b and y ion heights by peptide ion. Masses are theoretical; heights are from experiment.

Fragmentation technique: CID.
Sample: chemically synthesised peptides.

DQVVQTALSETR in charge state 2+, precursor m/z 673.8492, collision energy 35
<peaks>
[244.093,40] <b(2)+>
[276.167,16] <y(2)+>
[343.161,55] <b(3)+>
[405.209,23] <y(3)+>
[442.230,41] <b(4)+>
[492.241,76] <y(4)+>
[552.306,5] <y(10)++>
[570.288,14] <b(5)+>
[605.325,43] <y(5)+>
[616.336,11] <y(11)++>
[742.373,18] <b(7)+>
[777.410,51] <y(7)+>
[855.457,44] <b(8)+>
[905.469,100] <y(8)+>
[942.489,15] <b(9)+>
[1004.537,79] <y(9)+>
[1071.532,6] <b(10)+>
[1103.605,31] <y(10)+>
[1172.579,4] <b(11)+>
</peaks>

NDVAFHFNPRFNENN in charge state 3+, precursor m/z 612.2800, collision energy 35
<peaks>
[230.077,12] <b(2)+>
[329.146,29] <b(3)+>
[397.183,4] <y(6)++>
[400.183,7] <b(4)+>
[416.193,3] <b(7)++>
[445.709,81] <y(7)++>
[473.214,14] <b(8)++>
[490.189,1] <y(4)+>
[502.731,4] <y(8)++>
[521.741,16] <b(9)++>
[547.251,4] <b(5)+>
[576.265,6] <y(9)++>
[599.791,3] <b(10)++>
[644.794,12] <y(10)++>
[673.325,1] <b(11)++>
[684.310,4] <b(6)+>
[718.329,29] <y(11)++>
[753.847,100] <y(12)++>
[793.359,10] <y(6)+>
[794.868,14] <b(13)++>
[803.381,96] <y(13)++>
[831.378,6] <b(7)+>
[860.895,16] <y(14)++>
[890.411,17] <y(7)+>
[945.421,30] <b(8)+>
[1004.454,1] <y(8)+>
</peaks>

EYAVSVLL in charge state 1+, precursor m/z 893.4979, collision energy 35
<peaks>
[364.150,3] <b(3)+>
[431.286,5] <y(4)+>
[463.219,7] <b(4)+>
[530.355,6] <y(5)+>
[550.251,12] <b(5)+>
[601.392,4] <y(6)+>
[649.319,80] <b(6)+>
[762.403,100] <b(7)+>
[764.455,2] <y(7)+>
</peaks>

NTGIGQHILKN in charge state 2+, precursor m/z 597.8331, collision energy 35
<peaks>
[216.098,15] <b(2)+>
[261.156,18] <y(2)+>
[273.119,11] <b(3)+>
[312.695,4] <y(5)++>
[354.675,2] <b(7)++>
[374.240,17] <y(3)+>
[376.724,10] <y(6)++>
[386.203,12] <b(4)+>
[405.235,7] <y(7)++>
[411.217,4] <b(8)++>
[443.225,4] <b(5)+>
[461.777,9] <y(8)++>
[467.759,13] <b(9)++>
[487.324,17] <y(4)+>
[490.288,24] <y(9)++>
[531.806,97] <b(10)++>
[540.812,100] <y(10)++>
[571.283,38] <b(6)+>
[624.383,18] <y(5)+>
[708.342,15] <b(7)+>
[752.441,20] <y(6)+>
[809.463,56] <y(7)+>
[821.426,45] <b(8)+>
[922.547,8] <y(8)+>
[934.510,85] <b(9)+>
[979.568,22] <y(9)+>
[1062.605,20] <b(10)+>
</peaks>

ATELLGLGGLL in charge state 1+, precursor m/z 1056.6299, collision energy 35
<peaks>
[472.313,2] <y(5)+>
[528.303,2] <b(5)+>
[529.334,9] <y(6)+>
[585.324,5] <b(6)+>
[642.419,8] <y(7)+>
[698.408,17] <b(7)+>
[755.503,15] <y(8)+>
[812.451,37] <b(9)+>
[884.545,2] <y(9)+>
[925.535,100] <b(10)+>
</peaks>

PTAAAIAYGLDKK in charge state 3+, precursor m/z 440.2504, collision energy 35
<peaks>
[147.113,4] <y(1)+>
[199.108,5] <b(2)+>
[252.163,3] <y(4)++>
[270.145,2] <b(3)+>
[275.208,40] <y(2)+>
[280.674,6] <y(5)++>
[341.182,4] <b(4)+>
[362.205,33] <y(6)++>
[390.235,6] <y(3)+>
[397.724,12] <y(7)++>
[412.219,26] <b(5)+>
[454.266,4] <y(8)++>
[489.785,4] <y(9)++>
[503.319,9] <y(4)+>
[525.303,58] <b(6)+>
[560.340,100] <y(5)+>
[596.340,48] <b(7)+>
[611.346,45] <y(12)++>
[723.404,29] <y(6)+>
[759.404,6] <b(8)+>
[794.441,15] <y(7)+>
[816.425,7] <b(9)+>
[907.525,2] <y(8)+>
[1044.536,2] <b(11)+>
</peaks>

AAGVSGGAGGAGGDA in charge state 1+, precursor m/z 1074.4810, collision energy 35
<peaks>
[447.183,4] <y(6)+>
[500.246,2] <b(7)+>
[504.205,14] <y(7)+>
[571.283,12] <b(8)+>
[575.242,11] <y(8)+>
[628.305,7] <b(9)+>
[632.263,14] <y(9)+>
[685.326,11] <b(10)+>
[689.285,38] <y(10)+>
[756.363,36] <b(11)+>
[776.317,60] <y(11)+>
[813.385,13] <b(12)+>
[870.406,13] <b(13)+>
[875.385,6] <y(12)+>
[932.407,52] <y(13)+>
[985.433,100] <b(14)+>
[1003.444,9] <y(14)+>
</peaks>